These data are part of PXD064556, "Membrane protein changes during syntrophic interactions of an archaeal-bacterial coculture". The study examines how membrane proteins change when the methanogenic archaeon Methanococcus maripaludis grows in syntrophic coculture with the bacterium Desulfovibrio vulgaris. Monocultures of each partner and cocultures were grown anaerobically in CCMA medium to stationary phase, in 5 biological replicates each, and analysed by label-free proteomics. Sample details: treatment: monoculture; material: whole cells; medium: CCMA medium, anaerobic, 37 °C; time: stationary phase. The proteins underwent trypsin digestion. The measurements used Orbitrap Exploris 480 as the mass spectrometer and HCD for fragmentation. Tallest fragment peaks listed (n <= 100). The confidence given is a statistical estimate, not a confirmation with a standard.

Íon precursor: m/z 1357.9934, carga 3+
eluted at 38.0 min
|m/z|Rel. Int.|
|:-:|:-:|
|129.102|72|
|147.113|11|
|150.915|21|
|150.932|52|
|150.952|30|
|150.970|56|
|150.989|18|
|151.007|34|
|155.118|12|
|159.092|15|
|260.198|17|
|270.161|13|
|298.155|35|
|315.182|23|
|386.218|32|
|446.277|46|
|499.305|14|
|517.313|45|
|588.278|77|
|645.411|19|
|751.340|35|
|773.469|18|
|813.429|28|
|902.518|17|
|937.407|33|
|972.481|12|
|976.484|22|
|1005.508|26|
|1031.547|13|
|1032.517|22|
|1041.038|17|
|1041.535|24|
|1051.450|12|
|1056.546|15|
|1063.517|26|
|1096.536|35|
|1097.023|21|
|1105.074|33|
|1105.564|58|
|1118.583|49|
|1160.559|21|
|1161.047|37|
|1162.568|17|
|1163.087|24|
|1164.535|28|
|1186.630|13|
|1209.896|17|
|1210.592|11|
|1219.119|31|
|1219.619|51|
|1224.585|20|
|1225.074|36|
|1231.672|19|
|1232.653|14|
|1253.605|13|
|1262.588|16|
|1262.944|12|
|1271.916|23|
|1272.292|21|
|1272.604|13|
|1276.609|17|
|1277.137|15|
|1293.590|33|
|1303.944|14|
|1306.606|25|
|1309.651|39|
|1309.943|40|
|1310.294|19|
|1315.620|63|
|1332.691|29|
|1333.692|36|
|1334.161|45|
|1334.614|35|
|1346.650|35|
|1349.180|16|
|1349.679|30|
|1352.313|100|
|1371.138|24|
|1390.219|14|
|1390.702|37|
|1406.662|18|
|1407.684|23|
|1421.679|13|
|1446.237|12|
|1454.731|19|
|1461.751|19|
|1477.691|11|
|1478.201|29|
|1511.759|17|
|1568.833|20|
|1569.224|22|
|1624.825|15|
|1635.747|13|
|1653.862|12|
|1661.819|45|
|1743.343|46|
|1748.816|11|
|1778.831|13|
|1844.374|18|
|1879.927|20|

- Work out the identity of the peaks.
  y1-H2O: 129.102
y1: 147.113
Imm-W: 159.092
y2: 260.198
b2-NH3: 298.155
b2: 315.182
b3: 386.218
y3: 446.277
y4-H2O: 499.305
y4: 517.313
b5: 588.278
y5: 645.411
b6: 751.340
y6: 773.469
y7: 902.518
b8: 937.407
y16++: 1005.508
y8: 1031.547
y17-NH3++: 1032.517
y17++: 1041.038
y17++ 13C: 1041.535
b9: 1051.450
y18-NH3++: 1096.536
y18++: 1105.074
y9: 1118.583
b20++: 1160.559
y19++: 1162.568
b10: 1164.535
y20-NH3++: 1210.592
y20++: 1219.119
y20++ 13C: 1219.619
b21++: 1224.585
y10: 1231.672
y21++: 1276.609
b11: 1293.590
y11: 1332.691
y11 13C: 1333.692
p-NH3+++: 1352.313
y23++: 1390.219
b12: 1406.662
y24++: 1454.731
y12: 1461.751
b25++: 1477.691
b25++ 13C: 1478.201
y13: 1624.825
b14: 1635.747
b15: 1748.816

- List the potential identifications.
  * KWASDYGENLEINDLDQAKEQYETLSEEQKAWLK - secure, 99%

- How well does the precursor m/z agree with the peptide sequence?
  The mass error is +4.9 ppm, as the calculated m/z is 1357.9868.